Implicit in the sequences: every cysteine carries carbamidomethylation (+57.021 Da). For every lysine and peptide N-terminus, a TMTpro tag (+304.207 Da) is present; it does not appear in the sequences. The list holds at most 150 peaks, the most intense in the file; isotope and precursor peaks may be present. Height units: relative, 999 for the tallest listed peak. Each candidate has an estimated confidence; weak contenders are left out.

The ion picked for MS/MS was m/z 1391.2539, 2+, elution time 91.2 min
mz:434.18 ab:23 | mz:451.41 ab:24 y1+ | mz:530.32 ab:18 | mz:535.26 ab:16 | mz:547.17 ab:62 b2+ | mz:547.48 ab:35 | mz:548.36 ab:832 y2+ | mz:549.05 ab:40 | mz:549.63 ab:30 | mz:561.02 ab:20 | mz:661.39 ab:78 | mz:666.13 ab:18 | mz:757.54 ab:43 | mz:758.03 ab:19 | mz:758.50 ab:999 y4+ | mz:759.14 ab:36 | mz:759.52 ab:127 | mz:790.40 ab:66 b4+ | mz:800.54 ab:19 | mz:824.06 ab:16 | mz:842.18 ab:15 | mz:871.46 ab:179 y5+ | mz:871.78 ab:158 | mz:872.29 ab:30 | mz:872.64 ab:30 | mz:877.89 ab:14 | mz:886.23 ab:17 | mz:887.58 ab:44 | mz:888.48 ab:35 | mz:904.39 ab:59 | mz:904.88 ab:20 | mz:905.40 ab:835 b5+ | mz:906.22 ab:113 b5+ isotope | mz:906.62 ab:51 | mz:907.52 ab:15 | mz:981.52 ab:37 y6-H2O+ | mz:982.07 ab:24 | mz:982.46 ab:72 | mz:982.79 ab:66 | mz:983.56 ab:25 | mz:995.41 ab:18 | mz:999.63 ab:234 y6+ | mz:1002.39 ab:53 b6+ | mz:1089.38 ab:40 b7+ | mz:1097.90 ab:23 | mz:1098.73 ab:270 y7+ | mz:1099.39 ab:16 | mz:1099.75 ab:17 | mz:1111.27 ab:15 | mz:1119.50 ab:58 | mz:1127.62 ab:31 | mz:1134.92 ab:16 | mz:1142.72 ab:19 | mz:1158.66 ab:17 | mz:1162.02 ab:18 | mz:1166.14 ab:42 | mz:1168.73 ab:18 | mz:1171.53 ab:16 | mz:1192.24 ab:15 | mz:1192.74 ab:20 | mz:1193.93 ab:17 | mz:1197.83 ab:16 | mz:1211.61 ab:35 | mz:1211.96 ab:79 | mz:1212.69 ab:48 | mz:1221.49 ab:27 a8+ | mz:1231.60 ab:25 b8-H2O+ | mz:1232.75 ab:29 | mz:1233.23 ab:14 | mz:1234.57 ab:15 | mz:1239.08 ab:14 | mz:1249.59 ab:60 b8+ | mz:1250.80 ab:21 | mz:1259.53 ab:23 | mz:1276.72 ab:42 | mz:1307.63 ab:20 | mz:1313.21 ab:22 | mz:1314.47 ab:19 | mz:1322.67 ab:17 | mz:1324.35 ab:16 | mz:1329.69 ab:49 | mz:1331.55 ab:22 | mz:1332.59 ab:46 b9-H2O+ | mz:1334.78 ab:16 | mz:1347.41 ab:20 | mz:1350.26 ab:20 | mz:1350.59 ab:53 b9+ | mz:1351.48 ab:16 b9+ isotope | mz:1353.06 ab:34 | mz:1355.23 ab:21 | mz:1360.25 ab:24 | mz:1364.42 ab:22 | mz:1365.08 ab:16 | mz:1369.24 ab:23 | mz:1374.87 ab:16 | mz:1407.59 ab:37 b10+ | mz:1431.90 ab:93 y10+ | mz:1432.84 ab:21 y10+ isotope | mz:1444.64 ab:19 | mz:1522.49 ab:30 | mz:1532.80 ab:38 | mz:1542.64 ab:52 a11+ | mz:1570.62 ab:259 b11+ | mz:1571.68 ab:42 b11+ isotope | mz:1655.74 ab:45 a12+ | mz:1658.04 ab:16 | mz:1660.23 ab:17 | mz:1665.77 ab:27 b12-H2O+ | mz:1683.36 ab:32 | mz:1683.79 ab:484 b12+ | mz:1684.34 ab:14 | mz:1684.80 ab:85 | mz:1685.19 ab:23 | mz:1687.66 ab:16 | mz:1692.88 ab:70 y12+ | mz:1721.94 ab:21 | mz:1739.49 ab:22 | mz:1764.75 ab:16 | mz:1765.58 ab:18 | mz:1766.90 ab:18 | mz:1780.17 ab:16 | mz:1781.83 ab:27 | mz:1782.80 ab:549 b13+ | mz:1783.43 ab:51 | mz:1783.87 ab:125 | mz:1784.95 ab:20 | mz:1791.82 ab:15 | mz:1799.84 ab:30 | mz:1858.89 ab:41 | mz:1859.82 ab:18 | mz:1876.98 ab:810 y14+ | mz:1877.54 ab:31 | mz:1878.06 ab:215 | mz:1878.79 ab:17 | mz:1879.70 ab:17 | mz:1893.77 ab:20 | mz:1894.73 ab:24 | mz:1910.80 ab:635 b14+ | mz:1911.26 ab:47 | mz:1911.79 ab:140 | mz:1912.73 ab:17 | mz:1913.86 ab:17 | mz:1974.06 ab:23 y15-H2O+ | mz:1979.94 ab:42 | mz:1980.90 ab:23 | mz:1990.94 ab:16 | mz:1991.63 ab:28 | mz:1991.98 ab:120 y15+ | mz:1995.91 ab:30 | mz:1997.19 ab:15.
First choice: ELNEDPSCTGYIVQLPLPK, 99%
Mods: only the fixed ones
Calculated monoisotopic mass: 2780.4916 Da
Cleavages seen: 15 of 18
Source protein: Bifunctional protein FolD (folD, A0A291QER5)
Organism: Streptomyces formicae
Precursor neutral mass: 2780.493 Da

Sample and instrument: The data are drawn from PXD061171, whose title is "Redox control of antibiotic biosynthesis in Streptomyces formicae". Source species: Streptomyces formicae. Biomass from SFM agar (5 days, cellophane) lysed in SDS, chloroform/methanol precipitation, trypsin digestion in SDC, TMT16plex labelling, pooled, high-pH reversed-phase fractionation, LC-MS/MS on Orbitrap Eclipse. The sample was digested using trypsin. Measured on Orbitrap Eclipse (CID). Fragment m/z values are accurate only to about 0.5.